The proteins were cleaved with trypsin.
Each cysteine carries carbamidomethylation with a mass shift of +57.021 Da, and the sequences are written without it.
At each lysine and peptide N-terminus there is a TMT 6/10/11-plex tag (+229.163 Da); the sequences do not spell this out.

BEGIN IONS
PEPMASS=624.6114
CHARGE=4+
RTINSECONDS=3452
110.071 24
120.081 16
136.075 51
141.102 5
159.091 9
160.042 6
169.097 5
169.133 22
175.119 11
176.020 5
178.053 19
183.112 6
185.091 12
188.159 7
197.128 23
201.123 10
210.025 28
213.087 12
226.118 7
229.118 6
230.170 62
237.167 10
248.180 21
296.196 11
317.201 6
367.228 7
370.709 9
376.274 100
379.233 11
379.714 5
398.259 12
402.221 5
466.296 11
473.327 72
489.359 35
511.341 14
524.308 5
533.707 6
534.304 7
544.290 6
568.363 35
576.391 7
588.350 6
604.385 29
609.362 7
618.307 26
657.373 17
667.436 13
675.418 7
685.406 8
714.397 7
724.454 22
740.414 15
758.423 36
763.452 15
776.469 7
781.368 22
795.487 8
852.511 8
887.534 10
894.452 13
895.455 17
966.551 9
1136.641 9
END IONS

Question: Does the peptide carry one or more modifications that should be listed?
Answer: Negative.

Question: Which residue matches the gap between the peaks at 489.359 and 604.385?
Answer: The spacing comes out at 115.026. That corresponds to aspartate (D), residue mass 115.027.

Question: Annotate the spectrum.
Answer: y1 (376.274) | y2 (489.359) | y3 (604.385) | y4 (675.418) | y5 (776.469) | b2 (398.259) | b3 (511.341) | b4 (568.363) | b5 (667.436) | b6 (724.454) | b7 (795.487) | b8 (852.511) | b9 (966.551) | y10-H2O++ (657.373) | internal-PVV (296.196) | internal-PVVID (524.308) | cleaved tag (230.170)

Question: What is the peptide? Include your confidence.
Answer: PAIGVGAGNTPVVIDETADIK, 99%

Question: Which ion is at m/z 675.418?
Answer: The peak at m/z 675.418 is y4: the last 4 residues (ADIK), charge 1+.

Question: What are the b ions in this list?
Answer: b2, b3, b4, b5, b6, b7, b8 and b9.

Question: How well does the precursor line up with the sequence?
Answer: Referenced to the computed m/z of 624.6085, the error is +4.7 ppm.

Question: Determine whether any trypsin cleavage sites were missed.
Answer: None were missed.